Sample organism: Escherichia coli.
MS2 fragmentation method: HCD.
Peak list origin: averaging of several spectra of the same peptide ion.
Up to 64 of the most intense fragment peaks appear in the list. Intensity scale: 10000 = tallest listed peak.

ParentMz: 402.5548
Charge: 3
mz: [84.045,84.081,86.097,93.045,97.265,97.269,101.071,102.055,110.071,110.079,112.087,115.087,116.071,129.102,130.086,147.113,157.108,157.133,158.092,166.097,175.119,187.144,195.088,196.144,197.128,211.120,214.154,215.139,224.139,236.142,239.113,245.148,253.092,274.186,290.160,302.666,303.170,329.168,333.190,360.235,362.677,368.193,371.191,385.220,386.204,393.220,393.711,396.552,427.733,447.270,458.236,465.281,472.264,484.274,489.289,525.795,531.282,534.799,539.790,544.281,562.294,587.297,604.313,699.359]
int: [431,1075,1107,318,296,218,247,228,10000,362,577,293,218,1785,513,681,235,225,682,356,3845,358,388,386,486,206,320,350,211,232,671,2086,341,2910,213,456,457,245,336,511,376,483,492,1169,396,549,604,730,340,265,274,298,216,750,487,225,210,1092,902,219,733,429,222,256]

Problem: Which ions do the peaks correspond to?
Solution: {"y1 +R": 175.12, "y4 +ASR": 489.29, "y4^2": 245.15, "y5 +D": 604.31, "y6^2 +H": 371.19, "y7^2 +L": 427.73, "y8^2 +L": 484.27, "y9^2 +T": 534.80, "b2 +HT": 239.11, "b4 +LL": 465.28, "y1-18": 157.11, "y1-17": 158.09, "y4-17": 472.26, "y4-18^2": 236.14, "y6-17^2": 362.68, "y9-18^2": 525.80, "b4-18": 447.27, "b4-18^2": 224.14, "b6-18": 699.36, "a2": 211.12, "parent-18^3": 396.55, "int TL-28": 187.14, "int TL-18": 197.13, "int TL": 215.14, "int HD": 253.09, "L/I immonium": 86.10, "H immonium": 110.07, "R-17 immonium": 112.09}

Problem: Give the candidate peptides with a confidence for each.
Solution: HTLLHDASRR, 0.99

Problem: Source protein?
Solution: Glycine cleavage system transcriptional activator (gcvA, P0A9F6), residues 189 to 198.